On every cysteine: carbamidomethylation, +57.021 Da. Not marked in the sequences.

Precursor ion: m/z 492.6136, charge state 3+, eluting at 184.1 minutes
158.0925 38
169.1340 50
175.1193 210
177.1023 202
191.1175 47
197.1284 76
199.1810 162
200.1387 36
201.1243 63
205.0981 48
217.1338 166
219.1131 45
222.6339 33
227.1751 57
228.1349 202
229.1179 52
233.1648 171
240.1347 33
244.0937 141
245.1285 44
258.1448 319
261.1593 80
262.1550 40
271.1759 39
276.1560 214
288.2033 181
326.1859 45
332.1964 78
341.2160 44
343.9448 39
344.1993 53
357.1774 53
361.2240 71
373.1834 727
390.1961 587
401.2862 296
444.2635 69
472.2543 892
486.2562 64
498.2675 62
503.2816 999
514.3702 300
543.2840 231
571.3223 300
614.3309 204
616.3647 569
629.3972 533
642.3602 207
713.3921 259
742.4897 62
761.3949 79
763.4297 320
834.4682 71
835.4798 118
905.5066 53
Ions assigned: 276.1560 [y2+], 390.1961 [y3+], 503.2816 [y4+], 616.3647 [y5+], 763.4297 [y6+], 834.4682 [y7+], 905.5066 [y8+], 197.1284 [b2+], 344.1993 [b3+], 472.2543 [b4+], 571.3223 [b5+], 642.3602 [b6+], 713.3921 [b7+], 258.1448 [y2-H2O+], 486.2562 [y4-NH3+], 326.1859 [b3-H2O+], 169.1340 [a2+], 191.1175 [int. AF-CO], 199.1810 [int. LL-CO], 200.1387 [int. QV-CO], 217.1338 [int. PF-CO], 219.1131 [int. AF], 227.1751 [int. LL], 228.1349 [int. QV], 233.1648 [int. FL-CO], 244.0937 [int. NE], 245.1285 [int. PF], 261.1593 [int. FL], 332.1964 [int. AFL], 341.2160 [int. LLN], 357.1774 [int. LNE], 373.1834 [int. PFQ], 614.3309 [int. PFQVAA]
Ranking: {"VPFQVAAFLLNEK": "99%"}
Chemical formula: C71H110N16O18; Bond coverage: 10 of 12; Source protein: Ribonuclease E (rne, Q9HZM8); Precursor neutral mass: 1474.819 Da; Residues the ladder does not order: V1-P2, E12-K13

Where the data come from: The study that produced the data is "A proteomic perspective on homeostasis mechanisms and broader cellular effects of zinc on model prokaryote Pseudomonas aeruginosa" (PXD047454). The sample was sourced from Pseudomonas aeruginosa PAO1. Sample details: material: cells; medium: M9 minimal medium; time: 16 h (mid-log phase). The peptides result from digestion with trypsin. The instrument in this experiment was Q Exactive.